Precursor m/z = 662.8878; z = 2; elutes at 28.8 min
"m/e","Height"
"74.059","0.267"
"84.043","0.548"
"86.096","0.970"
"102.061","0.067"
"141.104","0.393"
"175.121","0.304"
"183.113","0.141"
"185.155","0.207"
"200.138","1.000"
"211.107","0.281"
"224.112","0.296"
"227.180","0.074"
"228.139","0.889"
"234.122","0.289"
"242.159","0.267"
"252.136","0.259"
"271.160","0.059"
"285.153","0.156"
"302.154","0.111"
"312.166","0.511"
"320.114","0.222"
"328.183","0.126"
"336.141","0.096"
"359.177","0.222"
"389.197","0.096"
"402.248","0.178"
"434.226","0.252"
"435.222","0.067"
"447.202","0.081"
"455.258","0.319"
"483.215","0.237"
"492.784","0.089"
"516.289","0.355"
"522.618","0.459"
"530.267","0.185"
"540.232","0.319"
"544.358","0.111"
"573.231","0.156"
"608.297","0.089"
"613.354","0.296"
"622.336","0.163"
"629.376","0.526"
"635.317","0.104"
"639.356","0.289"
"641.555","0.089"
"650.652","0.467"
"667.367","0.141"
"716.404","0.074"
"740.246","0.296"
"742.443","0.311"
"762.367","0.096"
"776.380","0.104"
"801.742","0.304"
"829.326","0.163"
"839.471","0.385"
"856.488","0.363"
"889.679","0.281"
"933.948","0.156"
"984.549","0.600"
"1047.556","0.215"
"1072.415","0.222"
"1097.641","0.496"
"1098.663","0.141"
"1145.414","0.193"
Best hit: NIIQNILNLNR
How sure: 99%
Not ruled out: none
Formula: C57H101N19O17
Monoisotopic mass: 1323.7623 Da
Error: -0.9 ppm
Matched intensity: 44%
Bonds covered: 8 of 10
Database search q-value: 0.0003
Measured neutral mass: 1323.761 Da
Stretches of unproven order: N1-I2, L9-N10
Explained peaks: 175.121 [y1], 402.248 [y3], 516.289 [y4], 629.376 [y5], 742.443 [y6], 856.488 [y7], 984.549 [y8], 492.784 [y8²⁺], 1097.641 [y9], 228.139 [b2], 839.471 [y7-NH3], 211.107 [b2-NH3], 200.138 [a2], 455.258 [int NILN], 84.043 [immonium Q-NH3], 86.096 [immonium L/I]

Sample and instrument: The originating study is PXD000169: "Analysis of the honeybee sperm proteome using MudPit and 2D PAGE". Species: Apis mellifera. Sample conditions: material: sperm; time: adult male, 2-3 weeks after emergence; method: MudPIT, strong cation exchange then C18, Agilent QTOF. Protein cleavage by trypsin.